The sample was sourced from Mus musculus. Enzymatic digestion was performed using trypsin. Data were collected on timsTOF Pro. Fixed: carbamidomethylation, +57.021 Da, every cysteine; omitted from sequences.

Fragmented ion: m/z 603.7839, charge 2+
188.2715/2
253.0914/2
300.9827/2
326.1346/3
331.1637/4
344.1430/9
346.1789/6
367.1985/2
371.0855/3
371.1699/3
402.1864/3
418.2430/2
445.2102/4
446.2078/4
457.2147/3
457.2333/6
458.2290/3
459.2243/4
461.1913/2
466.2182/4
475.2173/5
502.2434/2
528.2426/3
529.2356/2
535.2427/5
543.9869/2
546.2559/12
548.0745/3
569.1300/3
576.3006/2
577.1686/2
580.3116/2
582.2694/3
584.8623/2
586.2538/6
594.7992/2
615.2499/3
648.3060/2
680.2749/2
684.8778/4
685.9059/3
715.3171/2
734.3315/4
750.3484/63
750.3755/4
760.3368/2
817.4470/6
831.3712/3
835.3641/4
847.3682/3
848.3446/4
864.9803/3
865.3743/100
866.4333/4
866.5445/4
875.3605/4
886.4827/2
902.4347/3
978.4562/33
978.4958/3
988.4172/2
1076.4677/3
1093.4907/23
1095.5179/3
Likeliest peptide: LDIDFGAEGNR
Est. probability: 99%
Chemical formula: C51H79N15O19
Calculated monoisotopic mass: 1205.5677 Da
Cleavages seen: 7 of 10
Precursor neutral mass: 1205.553 Da
Matched peaks: {"344.1430": "internal DID", "346.1789": "y3", "457.2147": "y4-18", "457.2333": "b4", "475.2173": "y4", "528.2426": "y5-18", "529.2356": "y5-17", "546.2559": "y5", "586.2538": "y6-17", "750.3484": "y7", "847.3682": "y8-18", "848.3446": "y8-17", "865.3743": "y8", "978.4562": "y9", "1076.4677": "y10-17", "1093.4907": "y10"}